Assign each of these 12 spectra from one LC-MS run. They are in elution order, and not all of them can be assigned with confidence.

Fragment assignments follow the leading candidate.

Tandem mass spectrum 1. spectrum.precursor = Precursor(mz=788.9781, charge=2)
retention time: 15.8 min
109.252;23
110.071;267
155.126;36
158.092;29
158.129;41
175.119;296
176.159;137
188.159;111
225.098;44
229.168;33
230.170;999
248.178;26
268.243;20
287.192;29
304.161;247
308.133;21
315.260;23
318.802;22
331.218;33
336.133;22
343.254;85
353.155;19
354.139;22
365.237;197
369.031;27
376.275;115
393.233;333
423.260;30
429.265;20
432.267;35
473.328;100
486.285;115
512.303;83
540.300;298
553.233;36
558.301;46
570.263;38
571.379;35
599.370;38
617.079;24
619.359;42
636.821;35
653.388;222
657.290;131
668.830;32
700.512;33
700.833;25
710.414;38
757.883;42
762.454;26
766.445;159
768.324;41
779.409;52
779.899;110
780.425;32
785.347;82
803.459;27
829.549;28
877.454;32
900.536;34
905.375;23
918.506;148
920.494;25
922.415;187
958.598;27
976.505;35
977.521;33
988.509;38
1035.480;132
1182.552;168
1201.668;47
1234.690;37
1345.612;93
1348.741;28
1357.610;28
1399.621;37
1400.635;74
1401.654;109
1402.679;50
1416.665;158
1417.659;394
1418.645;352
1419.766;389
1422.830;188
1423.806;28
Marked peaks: whole tag at 230.170 | a1+ at 315.260 | b1+ at 343.254 | y1+ at 376.275 | y3+ at 619.359 | b2+ at 700.512 | b3+ at 829.549 | y5+ at 877.454 | b4+ at 958.598 | b6+ at 1201.668 | y6+ at 1234.690
Possible sequences: {"(tmt)-LK(tmt)EENEK(tmt)": "45%", "(tmt)-IK(tmt)EENEK(tmt)": "45%"}

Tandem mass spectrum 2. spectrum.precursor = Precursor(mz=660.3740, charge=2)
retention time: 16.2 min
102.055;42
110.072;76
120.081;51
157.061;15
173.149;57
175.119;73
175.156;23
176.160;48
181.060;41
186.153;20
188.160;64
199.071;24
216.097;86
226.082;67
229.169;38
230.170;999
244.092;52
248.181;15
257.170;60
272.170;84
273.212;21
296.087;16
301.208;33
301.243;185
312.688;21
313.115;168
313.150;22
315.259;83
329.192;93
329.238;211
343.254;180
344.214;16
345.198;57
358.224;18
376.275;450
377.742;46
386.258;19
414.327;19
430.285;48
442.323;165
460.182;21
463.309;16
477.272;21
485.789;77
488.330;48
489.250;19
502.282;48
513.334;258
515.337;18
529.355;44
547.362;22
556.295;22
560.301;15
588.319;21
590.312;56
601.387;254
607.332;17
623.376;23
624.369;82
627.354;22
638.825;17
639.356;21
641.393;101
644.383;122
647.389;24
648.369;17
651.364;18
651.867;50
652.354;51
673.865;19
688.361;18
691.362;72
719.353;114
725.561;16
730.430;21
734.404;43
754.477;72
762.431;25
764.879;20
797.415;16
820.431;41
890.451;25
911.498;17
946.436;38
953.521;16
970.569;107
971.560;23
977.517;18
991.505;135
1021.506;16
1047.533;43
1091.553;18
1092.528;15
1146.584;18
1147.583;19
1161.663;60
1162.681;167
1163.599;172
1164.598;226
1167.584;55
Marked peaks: imm. E at 102.055 | whole tag at 230.170 | a1+ at 301.243 | b1+ at 329.238 | y1+ at 376.275 | b2+ at 430.285 | b3+ at 590.312 | y3+ at 601.387 | p-H2O++ at 651.364 | p-NH3++ at 651.867 | a4+ at 691.362 | b4+ at 719.353 | y4+ at 730.430 | y5+ at 890.451 | y6+ at 991.505
Possible sequences: {"(tmt)-VTC(cam)EPQK(tmt)": "95%"}
PTMs: a TMT 6/10/11-plex tag on the N-terminus, carbamidomethylation on C3 and a TMT 6/10/11-plex tag on K7; Chemical formula: C51[13C]8H100N12[15N]2O17S; Monoisotopic mass: 1318.7321 Da; Share of listed intensity explained: 38%; Bonds covered: 5 of 6; Taxon: Homo sapiens

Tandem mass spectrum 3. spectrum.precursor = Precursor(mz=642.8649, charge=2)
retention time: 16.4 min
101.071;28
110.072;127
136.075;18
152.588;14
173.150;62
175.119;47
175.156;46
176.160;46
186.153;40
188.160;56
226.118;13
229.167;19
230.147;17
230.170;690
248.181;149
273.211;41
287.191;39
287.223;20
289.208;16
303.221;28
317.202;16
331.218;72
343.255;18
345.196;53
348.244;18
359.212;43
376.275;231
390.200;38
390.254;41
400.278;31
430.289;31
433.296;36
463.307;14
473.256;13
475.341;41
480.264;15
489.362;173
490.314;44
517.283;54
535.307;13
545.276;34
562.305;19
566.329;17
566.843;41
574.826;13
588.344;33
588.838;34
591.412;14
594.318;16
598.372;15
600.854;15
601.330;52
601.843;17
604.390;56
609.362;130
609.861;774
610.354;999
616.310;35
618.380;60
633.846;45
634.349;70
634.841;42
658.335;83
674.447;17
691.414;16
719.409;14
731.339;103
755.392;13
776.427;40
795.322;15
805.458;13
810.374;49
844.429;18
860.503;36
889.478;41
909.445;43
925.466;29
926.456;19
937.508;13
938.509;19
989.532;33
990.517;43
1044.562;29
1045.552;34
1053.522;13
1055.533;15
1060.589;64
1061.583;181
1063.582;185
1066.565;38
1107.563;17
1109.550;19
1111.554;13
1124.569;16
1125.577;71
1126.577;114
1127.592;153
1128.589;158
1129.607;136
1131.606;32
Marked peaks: imm. Y at 136.075 | whole tag at 230.170 | a1+ at 289.208 | b1+ at 317.202 | y1+ at 376.275 | y2+ at 475.341 | b2+ at 480.264 | b3+ at 594.318 | y3+ at 604.390 | p-H2O++ at 633.846 | p-NH3++ at 634.349 | y4+ at 691.414 | y5+ at 805.458 | b5+ at 810.374 | b6+ at 909.445
Possible sequences: {"(tmt)-SYNSEVK(tmt)": "90%"}
PTMs: a TMT 6/10/11-plex tag on the N-terminus and a TMT 6/10/11-plex tag on K7; Chemical formula: C51[13C]8H95N11[15N]2O18; Monoisotopic mass: 1283.7127 Da; Share of listed intensity explained: 19%; Bonds covered: 6 of 6; Taxon: Homo sapiens

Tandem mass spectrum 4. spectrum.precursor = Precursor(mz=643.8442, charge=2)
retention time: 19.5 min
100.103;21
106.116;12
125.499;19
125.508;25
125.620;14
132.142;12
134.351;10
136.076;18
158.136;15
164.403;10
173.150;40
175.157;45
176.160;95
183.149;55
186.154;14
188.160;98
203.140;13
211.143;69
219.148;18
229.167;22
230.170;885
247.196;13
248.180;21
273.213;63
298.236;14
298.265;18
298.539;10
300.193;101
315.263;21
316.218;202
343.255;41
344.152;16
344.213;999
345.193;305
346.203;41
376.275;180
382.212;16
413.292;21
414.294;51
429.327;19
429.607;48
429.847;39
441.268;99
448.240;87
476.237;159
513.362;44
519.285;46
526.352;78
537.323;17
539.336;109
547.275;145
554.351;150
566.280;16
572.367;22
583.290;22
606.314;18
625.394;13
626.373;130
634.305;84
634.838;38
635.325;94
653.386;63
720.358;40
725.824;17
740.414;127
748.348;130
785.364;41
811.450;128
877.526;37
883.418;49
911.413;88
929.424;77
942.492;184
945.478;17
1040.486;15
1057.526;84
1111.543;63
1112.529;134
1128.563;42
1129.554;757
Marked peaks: imm. Y at 136.076 | whole tag at 230.170 | b1+ at 345.193 | y1+ at 376.275 | a2+ at 448.240 | b2+ at 476.237 | y2+ at 539.336 | b3+ at 547.275 | a4+ at 606.314 | b4+ at 634.305 | p-H2O++ at 634.838 | p-NH3++ at 635.325 | y3+ at 653.386 | a5+ at 720.358 | y4+ at 740.414 | b5+ at 748.348 | y5+ at 811.450 | a6+ at 883.418 | b6+ at 911.413 | y6+ at 942.492
Possible sequences: {"(tmt)-DMASNYK(tmt)": "99%"}
PTMs: a TMT 6/10/11-plex tag on the N-terminus and a TMT 6/10/11-plex tag on K7; Chemical formula: C50[13C]8H93N11[15N]2O17S; Monoisotopic mass: 1285.6742 Da; Share of listed intensity explained: 41%; Bonds covered: 6 of 6; Taxon: Homo sapiens

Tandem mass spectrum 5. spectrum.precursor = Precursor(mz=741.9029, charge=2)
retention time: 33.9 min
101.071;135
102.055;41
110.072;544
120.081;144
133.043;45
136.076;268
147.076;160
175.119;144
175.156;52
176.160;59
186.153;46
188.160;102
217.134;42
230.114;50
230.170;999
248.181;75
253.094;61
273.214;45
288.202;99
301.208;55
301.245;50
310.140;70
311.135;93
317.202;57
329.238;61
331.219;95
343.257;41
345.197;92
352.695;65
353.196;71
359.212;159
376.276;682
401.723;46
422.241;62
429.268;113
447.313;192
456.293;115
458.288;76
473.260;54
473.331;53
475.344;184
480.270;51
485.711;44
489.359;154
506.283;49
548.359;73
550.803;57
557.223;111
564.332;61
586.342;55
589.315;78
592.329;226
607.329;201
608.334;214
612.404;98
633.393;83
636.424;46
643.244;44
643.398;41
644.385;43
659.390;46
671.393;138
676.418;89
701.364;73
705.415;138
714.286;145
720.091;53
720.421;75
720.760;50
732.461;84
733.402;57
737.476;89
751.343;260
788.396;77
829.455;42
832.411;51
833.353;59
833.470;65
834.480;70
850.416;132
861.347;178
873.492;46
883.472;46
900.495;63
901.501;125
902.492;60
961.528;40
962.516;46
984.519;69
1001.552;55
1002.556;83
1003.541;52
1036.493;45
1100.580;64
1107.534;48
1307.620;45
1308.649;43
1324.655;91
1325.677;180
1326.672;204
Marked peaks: imm. E at 102.055 | imm. Y at 136.076 | whole tag at 230.170 | a1+ at 331.219 | b1+ at 359.212 | y1+ at 376.276 | y2+ at 447.313 | b2+ at 473.260 | y3+ at 633.393 | y4+ at 732.461 | b4+ at 751.343 | b5-H2O+ at 832.411 | b5+ at 850.416 | b6+ at 1036.493 | b7+ at 1107.534
Possible sequences: {"(tmt)-ENYDVWAK(tmt)": "99%"}
PTMs: a TMT 6/10/11-plex tag on the N-terminus and a TMT 6/10/11-plex tag on K8; Chemical formula: C63[13C]8H105N13[15N]2O19; Monoisotopic mass: 1481.7920 Da; Share of listed intensity explained: 30%; Bonds covered: 6 of 7; Taxon: Homo sapiens

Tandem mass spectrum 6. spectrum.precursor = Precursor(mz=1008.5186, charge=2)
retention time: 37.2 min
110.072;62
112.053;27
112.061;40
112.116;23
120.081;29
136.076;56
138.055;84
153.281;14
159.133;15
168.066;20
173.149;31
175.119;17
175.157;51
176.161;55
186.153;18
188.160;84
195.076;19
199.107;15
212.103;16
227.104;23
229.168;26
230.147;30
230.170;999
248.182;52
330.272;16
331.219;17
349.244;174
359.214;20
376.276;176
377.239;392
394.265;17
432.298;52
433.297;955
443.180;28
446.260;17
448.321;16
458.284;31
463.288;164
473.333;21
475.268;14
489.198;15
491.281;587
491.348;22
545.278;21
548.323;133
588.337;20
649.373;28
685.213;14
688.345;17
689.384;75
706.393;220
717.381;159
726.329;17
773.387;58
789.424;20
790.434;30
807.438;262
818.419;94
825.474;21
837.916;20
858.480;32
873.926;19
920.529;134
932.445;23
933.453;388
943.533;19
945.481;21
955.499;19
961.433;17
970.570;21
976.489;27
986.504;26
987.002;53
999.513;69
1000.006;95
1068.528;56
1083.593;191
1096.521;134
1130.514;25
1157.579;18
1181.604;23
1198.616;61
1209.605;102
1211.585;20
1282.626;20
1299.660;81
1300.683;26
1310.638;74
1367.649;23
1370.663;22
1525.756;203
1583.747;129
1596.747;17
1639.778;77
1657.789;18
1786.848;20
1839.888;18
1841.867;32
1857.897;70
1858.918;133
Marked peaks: imm. F at 120.081 | imm. Y at 136.076 | int. PE-CO at 199.107 | int. NP at 212.103 | int. PE at 227.104 | whole tag at 230.170 | a1+ at 349.244 | y1+ at 376.276 | b1+ at 377.239 | y2+ at 433.297 | int. PETD at 443.180 | a2+ at 463.288 | b2+ at 491.281 | y3+ at 548.323 | b3+ at 588.337 | y4+ at 649.373 | a4+ at 689.384 | y5+ at 706.393 | b4+ at 717.381 | y6-H2O+ at 789.424 | a5+ at 790.434 | y6+ at 807.438 | b5+ at 818.419 | y7+ at 920.529 | b6+ at 933.453 | p-H2O++ at 999.513 | p-NH3++ at 1000.006 | y8+ at 1083.593 | b7+ at 1096.521 | y9-NH3+ at 1181.604 | y9+ at 1198.616 | b8+ at 1209.605 | y10-NH3+ at 1282.626 | y10+ at 1299.660 | b9+ at 1310.638 | b10+ at 1367.649 | y12+ at 1525.756 | b12+ at 1583.747 | y13+ at 1639.778
Possible sequences: {"(tmt)-FNPETDYLTGTDGK(tmt)": "99%"}
PTMs: a TMT 6/10/11-plex tag on the N-terminus and a TMT 6/10/11-plex tag on K14; Chemical formula: C84[13C]8H140N18[15N]2O30; Monoisotopic mass: 2015.0253 Da; Share of listed intensity explained: 78%; Bonds covered: 13 of 13; Taxon: Homo sapiens

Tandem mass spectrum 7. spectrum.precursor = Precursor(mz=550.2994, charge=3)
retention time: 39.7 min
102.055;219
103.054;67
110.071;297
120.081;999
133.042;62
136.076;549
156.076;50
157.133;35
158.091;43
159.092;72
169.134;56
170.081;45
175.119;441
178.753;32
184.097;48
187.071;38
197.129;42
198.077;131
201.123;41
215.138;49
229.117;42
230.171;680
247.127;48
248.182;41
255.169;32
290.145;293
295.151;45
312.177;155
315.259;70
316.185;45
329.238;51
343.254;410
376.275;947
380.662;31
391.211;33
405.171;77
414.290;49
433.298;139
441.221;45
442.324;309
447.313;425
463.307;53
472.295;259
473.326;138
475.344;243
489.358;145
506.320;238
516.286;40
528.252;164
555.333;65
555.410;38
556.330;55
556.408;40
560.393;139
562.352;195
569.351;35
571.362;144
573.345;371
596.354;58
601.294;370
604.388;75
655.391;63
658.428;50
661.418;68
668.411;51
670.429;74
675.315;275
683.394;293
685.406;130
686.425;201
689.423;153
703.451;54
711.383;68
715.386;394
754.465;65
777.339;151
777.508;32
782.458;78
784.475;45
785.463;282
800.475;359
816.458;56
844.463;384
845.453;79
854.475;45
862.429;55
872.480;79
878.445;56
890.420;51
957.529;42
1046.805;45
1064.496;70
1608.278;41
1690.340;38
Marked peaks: imm. E at 102.055 | imm. F at 120.081 | y1-NH3+ at 158.091 | y1+ at 175.119 | whole tag at 230.171 | y2+ at 290.145 | a1+ at 315.259 | b1+ at 343.254 | y3+ at 405.171 | b2+ at 472.295 | b3-H2O+ at 555.333 | b3+ at 573.345 | y5+ at 601.294 | a4+ at 658.428 | b4-H2O+ at 668.411 | b4+ at 686.425 | b5-H2O+ at 782.458 | b5+ at 800.475
Possible sequences: {"(tmt)-IETLNFTPVDDR": "90%"}
PTMs: a TMT 6/10/11-plex tag on the N-terminus; Chemical formula: C70[13C]4H118N17[15N]O24; Monoisotopic mass: 1647.8671 Da; Share of listed intensity explained: 36%; Bonds covered: 9 of 11; Taxon: Homo sapiens

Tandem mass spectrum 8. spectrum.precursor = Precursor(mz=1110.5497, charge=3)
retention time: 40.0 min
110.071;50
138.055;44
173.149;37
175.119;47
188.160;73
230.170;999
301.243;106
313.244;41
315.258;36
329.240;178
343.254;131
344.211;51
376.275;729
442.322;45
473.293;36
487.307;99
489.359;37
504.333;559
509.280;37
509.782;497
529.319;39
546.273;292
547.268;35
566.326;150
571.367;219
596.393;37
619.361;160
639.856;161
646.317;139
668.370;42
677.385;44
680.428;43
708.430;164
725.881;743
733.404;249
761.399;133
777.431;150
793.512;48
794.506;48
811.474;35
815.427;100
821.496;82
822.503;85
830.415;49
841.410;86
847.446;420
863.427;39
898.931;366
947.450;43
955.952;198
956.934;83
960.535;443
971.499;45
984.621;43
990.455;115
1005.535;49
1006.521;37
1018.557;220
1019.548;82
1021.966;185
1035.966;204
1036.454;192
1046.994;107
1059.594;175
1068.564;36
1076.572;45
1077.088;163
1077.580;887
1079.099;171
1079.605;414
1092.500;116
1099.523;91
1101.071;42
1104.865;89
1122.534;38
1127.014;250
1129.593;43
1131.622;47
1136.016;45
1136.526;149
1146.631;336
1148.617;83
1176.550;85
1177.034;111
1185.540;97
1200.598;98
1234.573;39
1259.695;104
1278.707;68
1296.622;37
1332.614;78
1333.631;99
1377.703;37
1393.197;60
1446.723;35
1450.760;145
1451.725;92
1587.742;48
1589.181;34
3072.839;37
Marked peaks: whole tag at 230.170 | b1+ at 344.211 | y1+ at 376.275 | int. DK(tmt) at 473.293 | y2-NH3+ at 487.307 | y2+ at 504.333 | b5++ at 509.782 | b3+ at 546.273 | b6++ at 566.326 | y3+ at 619.361 | b7++ at 639.856 | b8++ at 668.370 | b9++ at 725.881 | y4+ at 733.404 | b10++ at 761.399 | y5-NH3+ at 830.415 | b11++ at 841.410 | y5+ at 847.446 | b12++ at 898.931 | b13-NH3++ at 947.450 | b13++ at 955.952 | y6+ at 960.535 | b5+ at 1018.557 | b14++ at 1035.966 | y7+ at 1059.594 | b15++ at 1092.500 | p-NH3+++ at 1104.865 | b16-H2O++ at 1127.014 | y8-NH3+ at 1129.593 | b16++ at 1136.016 | y8+ at 1146.631 | b17-H2O++ at 1176.550 | b17-NH3++ at 1177.034 | b7+ at 1278.707 | b9+ at 1450.760
Possible sequences: {"(tmt)-NSDK(tmt)DIFGDAC(cam)DNC(cam)LSVLNNDQK(tmt)": "99%"}
PTMs: a TMT 6/10/11-plex tag on the N-terminus, a TMT 6/10/11-plex tag on K4, carbamidomethylation on C11, carbamidomethylation on C14 and a TMT 6/10/11-plex tag on K23; Chemical formula: C130[13C]12H228N35[15N]3O49S2; Monoisotopic mass: 3328.6272 Da; Share of listed intensity explained: 58%; Bonds covered: 20 of 22; Taxon: Homo sapiens

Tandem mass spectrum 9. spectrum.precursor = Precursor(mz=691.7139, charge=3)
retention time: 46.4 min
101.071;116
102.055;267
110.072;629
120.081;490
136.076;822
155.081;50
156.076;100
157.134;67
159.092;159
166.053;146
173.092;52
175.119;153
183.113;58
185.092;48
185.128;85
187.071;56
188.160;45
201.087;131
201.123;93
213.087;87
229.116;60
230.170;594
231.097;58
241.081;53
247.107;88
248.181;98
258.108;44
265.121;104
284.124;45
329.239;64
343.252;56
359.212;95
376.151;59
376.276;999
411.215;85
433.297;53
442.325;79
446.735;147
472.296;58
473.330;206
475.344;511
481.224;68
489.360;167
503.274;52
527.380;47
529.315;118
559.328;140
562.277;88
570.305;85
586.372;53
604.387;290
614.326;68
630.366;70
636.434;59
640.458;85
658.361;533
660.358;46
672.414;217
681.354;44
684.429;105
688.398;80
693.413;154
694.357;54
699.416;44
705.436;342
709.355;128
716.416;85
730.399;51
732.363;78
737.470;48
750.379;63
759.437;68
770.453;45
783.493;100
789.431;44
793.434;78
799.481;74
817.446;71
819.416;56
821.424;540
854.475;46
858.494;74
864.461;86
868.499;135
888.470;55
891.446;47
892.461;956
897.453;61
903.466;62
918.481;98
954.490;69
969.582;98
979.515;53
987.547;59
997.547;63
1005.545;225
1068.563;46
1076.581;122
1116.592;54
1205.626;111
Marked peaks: imm. E at 102.055 | imm. Y at 136.076 | int. AL-CO at 157.134 | int. AE-CO at 173.092 | int. AL at 185.128 | int. GE at 187.071 | int. AE at 201.087 | int. EV-CO at 201.123 | int. TE-H2O at 213.087 | int. EV at 229.116 | whole tag at 230.170 | int. TE at 231.097 | int. YT-H2O at 247.107 | int. YT at 265.121 | b1+ at 359.212 | y1+ at 376.276 | b2+ at 472.296 | y2+ at 475.344 | b3+ at 529.315 | y3-H2O+ at 586.372 | y3+ at 604.387 | a4+ at 630.366 | b4+ at 658.361 | y4+ at 705.436 | a5+ at 793.434 | b5+ at 821.424 | a6+ at 864.461 | y5+ at 868.499 | b6+ at 892.461 | y6+ at 997.547 | b7+ at 1005.545 | b8+ at 1076.581 | b9+ at 1205.626
Possible sequences: {"(tmt)-ELGEYALAEYTEVK(tmt)": "90%"}
PTMs: a TMT 6/10/11-plex tag on the N-terminus and a TMT 6/10/11-plex tag on K14; Chemical formula: C89[13C]8H151N17[15N]2O30; Monoisotopic mass: 2072.1083 Da; Share of listed intensity explained: 56%; Bonds covered: 13 of 13; Taxon: Homo sapiens

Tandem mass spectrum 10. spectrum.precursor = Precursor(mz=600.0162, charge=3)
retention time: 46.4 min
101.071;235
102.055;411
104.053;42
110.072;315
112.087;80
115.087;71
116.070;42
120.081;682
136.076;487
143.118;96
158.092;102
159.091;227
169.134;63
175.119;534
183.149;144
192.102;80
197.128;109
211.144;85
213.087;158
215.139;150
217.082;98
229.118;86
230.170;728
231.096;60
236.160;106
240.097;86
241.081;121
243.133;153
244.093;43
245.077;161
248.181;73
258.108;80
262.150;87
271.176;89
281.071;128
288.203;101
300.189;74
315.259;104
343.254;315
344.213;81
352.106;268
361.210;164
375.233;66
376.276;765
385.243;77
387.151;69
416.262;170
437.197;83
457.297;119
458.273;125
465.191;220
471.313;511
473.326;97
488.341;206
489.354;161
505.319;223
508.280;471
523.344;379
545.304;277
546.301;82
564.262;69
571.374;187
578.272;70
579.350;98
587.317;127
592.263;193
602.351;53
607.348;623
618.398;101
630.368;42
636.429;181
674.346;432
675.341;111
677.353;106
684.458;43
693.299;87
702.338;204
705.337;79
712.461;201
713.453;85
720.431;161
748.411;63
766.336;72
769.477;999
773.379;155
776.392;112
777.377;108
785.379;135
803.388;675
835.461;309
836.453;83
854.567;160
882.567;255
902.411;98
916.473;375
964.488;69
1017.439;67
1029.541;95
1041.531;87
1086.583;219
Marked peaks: imm. Q at 101.071 | imm. E at 102.055 | imm. R-NH3 at 112.087 | y1-NH3+ at 158.092 | y1+ at 175.119 | whole tag at 230.170 | y2-NH3+ at 271.176 | y2+ at 288.203 | a1+ at 315.259 | b1+ at 343.254 | int. EEQ at 387.151 | y3+ at 416.262 | b2+ at 471.313 | y4+ at 545.304 | a3+ at 571.374 | y5+ at 674.346 | a4+ at 684.458 | b4+ at 712.461 | b5+ at 769.477 | y6-H2O+ at 785.379 | y6+ at 803.388 | a6+ at 854.567 | b6+ at 882.567 | y7+ at 916.473 | y9+ at 1086.583
Possible sequences: {"(tmt)-LQQLGLLEEEQLR": "99%"}
PTMs: a TMT 6/10/11-plex tag on the N-terminus; Chemical formula: C76[13C]4H137N20[15N]O25; Monoisotopic mass: 1797.0199 Da; Share of listed intensity explained: 39%; Bonds covered: 11 of 12; Taxon: Homo sapiens

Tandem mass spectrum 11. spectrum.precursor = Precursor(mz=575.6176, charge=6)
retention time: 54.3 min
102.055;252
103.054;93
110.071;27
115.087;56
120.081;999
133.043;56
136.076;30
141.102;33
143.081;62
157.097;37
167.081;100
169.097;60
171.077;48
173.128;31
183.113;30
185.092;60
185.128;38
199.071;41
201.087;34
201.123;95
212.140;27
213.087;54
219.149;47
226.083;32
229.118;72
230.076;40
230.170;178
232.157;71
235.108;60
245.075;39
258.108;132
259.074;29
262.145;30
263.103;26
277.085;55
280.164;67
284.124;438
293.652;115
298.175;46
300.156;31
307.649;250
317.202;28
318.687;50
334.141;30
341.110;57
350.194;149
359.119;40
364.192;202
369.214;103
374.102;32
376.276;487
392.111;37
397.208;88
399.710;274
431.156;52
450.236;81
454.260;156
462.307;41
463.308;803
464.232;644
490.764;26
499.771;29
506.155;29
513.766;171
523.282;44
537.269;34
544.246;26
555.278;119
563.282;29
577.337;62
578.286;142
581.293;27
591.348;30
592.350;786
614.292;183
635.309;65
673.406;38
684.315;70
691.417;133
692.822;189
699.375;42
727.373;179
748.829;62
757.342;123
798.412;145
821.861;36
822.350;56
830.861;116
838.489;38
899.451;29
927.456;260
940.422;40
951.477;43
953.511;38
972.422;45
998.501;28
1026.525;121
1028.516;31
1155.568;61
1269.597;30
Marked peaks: imm. E at 102.055 | imm. H at 110.071 | int. AA-CO at 115.087 | imm. F at 120.081 | imm. C(cam) at 133.043 | int. PA-CO at 141.102 | int. AA at 143.081 | int. PS-CO at 157.097 | int. PS-H2O at 167.081 | int. PA at 169.097 | int. SL-CO at 173.128 | int. SL-H2O at 183.113 | int. PS at 185.092 | int. IA at 185.128 | int. AE at 201.087 | int. SL at 201.123 | int. EV at 229.118 | int. ND at 230.076 | whole tag at 230.170 | y2++ at 232.157 | int. DF-CO at 235.108 | int. DE at 245.075 | int. AAD at 258.108 | int. EM(ox)-H2O at 259.074 | int. DF at 263.103 | int. EM(ox) at 277.085 | int. LPS-H2O at 280.164 | int. PAD at 284.124 | int. LPS at 298.175 | int. AEV at 300.156 | b3++ at 307.649 | b1+ at 317.202 | int. ADF at 334.141 | int. END-H2O at 341.110 | int. END at 359.119 | b4++ at 364.192 | int. PSLA at 369.214 | int. DEM(ox)-H2O at 374.102 | y1+ at 376.276 | int. DEM(ox) at 392.111 | int. PADL at 397.208 | b5++ at 399.710 | int. M(ox)PAD at 431.156 | b2+ at 454.260 | y2+ at 463.308 | b6++ at 464.232 | int. NDEM(ox) at 506.155 | b7++ at 513.766 | int. PSLAAD at 555.278 | b8++ at 578.286 | int. PADLPS at 581.293 | y3+ at 592.350 | b3+ at 614.292 | b9++ at 635.309 | y4-H2O+ at 673.406 | b10-NH3++ at 684.315 | y4+ at 691.417 | b10++ at 692.822 | b4+ at 727.373 | b11-NH3++ at 748.829 | b11++ at 757.342 | b5+ at 798.412 | b12-H2O++ at 821.861 | b12-NH3++ at 822.350 | b12++ at 830.861 | y5+ at 838.489 | b6+ at 927.456 | y6+ at 953.511 | b15++ at 972.422 | b7+ at 1026.525 | b8+ at 1155.568
Possible sequences: {"(tmt)-SHC(cam)IAEVENDEM(ox)PADLPSLAADFVESK(tmt)": "99%"}
PTMs: a TMT 6/10/11-plex tag on the N-terminus, carbamidomethylation on C3, oxidation on M12 and a TMT 6/10/11-plex tag on K27; Chemical formula: C142[13C]8H236N34[15N]2O52S2; Monoisotopic mass: 3447.6580 Da; Share of listed intensity explained: 88%; Bonds covered: 19 of 26; Taxon: Homo sapiens

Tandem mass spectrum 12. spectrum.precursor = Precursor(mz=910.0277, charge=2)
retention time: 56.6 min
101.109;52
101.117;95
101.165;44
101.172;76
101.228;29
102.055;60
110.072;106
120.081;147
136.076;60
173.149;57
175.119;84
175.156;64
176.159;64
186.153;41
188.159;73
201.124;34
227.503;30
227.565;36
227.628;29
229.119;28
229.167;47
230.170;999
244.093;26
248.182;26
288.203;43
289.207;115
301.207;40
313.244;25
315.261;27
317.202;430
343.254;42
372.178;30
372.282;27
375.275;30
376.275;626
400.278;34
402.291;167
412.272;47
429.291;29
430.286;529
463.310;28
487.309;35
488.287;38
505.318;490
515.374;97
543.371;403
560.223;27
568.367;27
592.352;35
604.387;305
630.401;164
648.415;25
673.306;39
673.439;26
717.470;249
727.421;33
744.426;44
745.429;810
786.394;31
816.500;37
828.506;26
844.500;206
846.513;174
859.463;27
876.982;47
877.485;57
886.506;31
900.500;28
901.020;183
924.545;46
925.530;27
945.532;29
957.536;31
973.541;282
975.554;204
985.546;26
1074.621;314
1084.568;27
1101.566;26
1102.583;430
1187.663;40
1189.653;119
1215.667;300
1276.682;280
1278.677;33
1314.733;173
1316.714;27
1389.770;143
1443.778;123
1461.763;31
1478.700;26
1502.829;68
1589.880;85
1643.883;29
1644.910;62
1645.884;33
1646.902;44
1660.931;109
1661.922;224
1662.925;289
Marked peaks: imm. E at 102.055 | int. LS at 201.124 | int. VE at 229.119 | whole tag at 230.170 | a1+ at 289.207 | b1+ at 317.202 | int. EEL at 372.178 | y1+ at 376.275 | a2+ at 402.291 | b2-H2O+ at 412.272 | b2+ at 430.286 | y2-H2O+ at 487.309 | y2+ at 505.318 | a3+ at 515.374 | b3+ at 543.371 | y3+ at 604.387 | b4+ at 630.401 | y4+ at 717.470 | b5-H2O+ at 727.421 | b5+ at 745.429 | a6+ at 816.500 | y5-H2O+ at 828.506 | b6+ at 844.500 | y5+ at 846.513 | p-H2O++ at 901.020 | b7+ at 973.541 | y6+ at 975.554 | y7+ at 1074.621 | b8-H2O+ at 1084.568 | b8+ at 1102.583 | y8+ at 1189.653 | b9+ at 1215.667 | y9+ at 1276.682 | b10+ at 1314.733 | y10+ at 1389.770 | b11+ at 1443.778
Possible sequences: {"(tmt)-SLLSDVEELVEK(tmt)": "99%"}
PTMs: a TMT 6/10/11-plex tag on the N-terminus and a TMT 6/10/11-plex tag on K12; Chemical formula: C75[13C]8H141N15[15N]2O27; Monoisotopic mass: 1818.0392 Da; Share of listed intensity explained: 73%; Bonds covered: 11 of 11; Taxon: Homo sapiens

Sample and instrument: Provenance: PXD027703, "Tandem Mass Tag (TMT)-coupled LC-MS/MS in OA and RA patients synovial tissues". This sample is of Homo sapiens origin. Experimental condition: run type: fraction series; material: synovial tissue; mixed groups: rheumatoid arthritis pools and osteoarthritis pools; extract: high pH reversed-phase peptide fraction. Digest: trypsin. Precursors were fragmented using HCD; instrument: Q Exactive.